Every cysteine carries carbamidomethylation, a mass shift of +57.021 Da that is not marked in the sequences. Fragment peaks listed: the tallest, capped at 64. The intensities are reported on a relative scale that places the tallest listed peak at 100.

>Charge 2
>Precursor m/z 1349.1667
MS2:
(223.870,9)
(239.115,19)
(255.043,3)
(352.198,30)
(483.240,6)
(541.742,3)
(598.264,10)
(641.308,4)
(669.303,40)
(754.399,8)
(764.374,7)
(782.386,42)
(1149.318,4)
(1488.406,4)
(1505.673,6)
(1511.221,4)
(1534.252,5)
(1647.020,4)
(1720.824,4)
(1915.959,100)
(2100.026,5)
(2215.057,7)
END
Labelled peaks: y13 (1505.67), y17 (1915.96), y19 +AI (2100.03), y20 +D (2215.06), b2 +TH (239.12), b3 +L (352.20), b4 +M (483.24), b5 +D (598.26), b6 +A (669.30), b7 +I (782.39), b7-H2O (764.37), a6 (641.31)
Best candidate: THLMDAIPVTLGAEFEEYAYSLAR (prob. 90%)
Mods: none | Molecular formula: C122H185N29O38S | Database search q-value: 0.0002

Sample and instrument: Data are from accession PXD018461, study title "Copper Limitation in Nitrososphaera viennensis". The sample was sourced from Nitrososphaera viennensis EN76. Recorded for this sample: strain: EN76; material: cells; treatment: copper limitation (TETA chelator); time: 13 days; extract: TRIzol protein extract. Peptides were generated by digestion with trypsin. Tandem mass spectra were obtained on Q Exactive Plus. Where isotope peaks gave a fragment's charge, it was converted to its singly charged m/z.